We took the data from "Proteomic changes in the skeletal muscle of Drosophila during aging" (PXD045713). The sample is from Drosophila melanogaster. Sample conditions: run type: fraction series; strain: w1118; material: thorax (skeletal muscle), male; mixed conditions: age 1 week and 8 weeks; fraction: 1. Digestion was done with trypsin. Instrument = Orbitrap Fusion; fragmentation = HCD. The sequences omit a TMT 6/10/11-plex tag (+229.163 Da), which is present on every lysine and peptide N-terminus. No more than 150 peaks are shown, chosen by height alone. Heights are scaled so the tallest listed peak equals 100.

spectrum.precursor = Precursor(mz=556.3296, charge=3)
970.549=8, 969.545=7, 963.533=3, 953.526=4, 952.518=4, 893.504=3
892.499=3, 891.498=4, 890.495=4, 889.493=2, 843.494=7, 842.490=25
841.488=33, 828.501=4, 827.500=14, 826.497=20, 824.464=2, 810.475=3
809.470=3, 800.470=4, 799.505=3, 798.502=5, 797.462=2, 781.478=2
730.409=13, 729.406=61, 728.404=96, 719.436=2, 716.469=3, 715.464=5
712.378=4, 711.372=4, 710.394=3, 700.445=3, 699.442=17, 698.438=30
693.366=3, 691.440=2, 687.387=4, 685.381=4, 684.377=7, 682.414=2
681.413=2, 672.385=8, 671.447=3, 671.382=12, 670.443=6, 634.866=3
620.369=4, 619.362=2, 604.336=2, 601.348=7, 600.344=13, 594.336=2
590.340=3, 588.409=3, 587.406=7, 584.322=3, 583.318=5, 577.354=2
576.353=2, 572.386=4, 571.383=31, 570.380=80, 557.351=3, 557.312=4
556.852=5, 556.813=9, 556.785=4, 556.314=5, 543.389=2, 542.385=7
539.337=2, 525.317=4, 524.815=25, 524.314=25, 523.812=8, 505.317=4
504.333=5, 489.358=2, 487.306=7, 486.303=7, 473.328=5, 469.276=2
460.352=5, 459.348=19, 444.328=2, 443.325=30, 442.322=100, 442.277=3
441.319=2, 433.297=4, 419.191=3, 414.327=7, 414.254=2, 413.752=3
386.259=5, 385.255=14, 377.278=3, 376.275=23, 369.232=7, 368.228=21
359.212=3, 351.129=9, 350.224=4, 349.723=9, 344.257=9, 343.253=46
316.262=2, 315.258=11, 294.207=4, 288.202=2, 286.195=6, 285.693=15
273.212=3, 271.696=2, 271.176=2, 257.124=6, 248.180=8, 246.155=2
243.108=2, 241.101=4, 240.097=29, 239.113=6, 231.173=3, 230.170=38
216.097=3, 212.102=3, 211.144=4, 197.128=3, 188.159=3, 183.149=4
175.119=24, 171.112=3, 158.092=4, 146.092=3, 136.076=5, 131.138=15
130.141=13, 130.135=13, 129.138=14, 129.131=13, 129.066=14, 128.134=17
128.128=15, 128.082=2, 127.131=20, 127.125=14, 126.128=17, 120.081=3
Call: LVQQQLGANTPLR (prob. 0.99)
Calculated monoisotopic mass: 1665.9729 Da | Error: -3.5 ppm | Cleavages seen: 12 of 12 | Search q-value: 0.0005 | Residues the ladder does not order: none
Peak annotations: y1 +R (175.119); y2 +L (288.202); y3 +P (385.255); y4 +T (486.303); y5 +N (600.344); y6 +A (671.382); y7 +G (728.404); y8 +L (841.488); y9 +Q (969.545); b1 +L (343.253); b2 +V (442.322); b3 +Q (570.380); b4 +Q (698.438); b5 +Q (826.497); y1-NH3 (158.092); y2-NH3 (271.176); y3-NH3 (368.228); y4-NH3 (469.276); y5-NH3 (583.318); y7-H2O (710.394); y7-NH3 (711.372); y8-NH3 (824.464); y9-NH3 (952.518); y11-H2O++ (604.336); b4-NH3 (681.413); b5-NH3 (809.470); a1 (315.258); a2 (414.327); a3 (542.385); a4 (670.443); a5 (798.502); int(GA) (129.066); int(LG) (171.112); int(PL-CO) (183.149); int(PL) (211.144); int(NT) (216.097); int(GAN) (243.108); int(QQ) (257.124); intact tag (230.170); reporter (126.128); reporter (127.125); reporter (127.131); reporter (128.128); reporter (128.134); reporter (129.131); reporter (129.138); reporter (130.135); reporter (130.141); reporter (131.138); intact tag M+1 (231.173); a1 M+1 (316.262); b1 M+1 (344.257); y3-NH3 M+1 (369.232); y3 M+1 (386.259); b2 M+1 (443.325); b2 M+2 (444.328); a3 M+1 (543.389); b3 M+1 (571.383); b3 M+2 (572.386); y5-NH3 M+1 (584.322); y5 M+1 (601.348); a4 M+1 (671.447); y6 M+1 (672.385); b4 M+1 (699.442); b4 M+2 (700.445); y7 M+1 (729.406); y7 M+2 (730.409); a5 M+1 (799.505); b5-NH3 M+1 (810.475); b5 M+1 (827.500); b5 M+2 (828.501); y8 M+1 (842.490); y8 M+2 (843.494); y9-NH3 M+1 (953.526); y9 M+1 (970.549)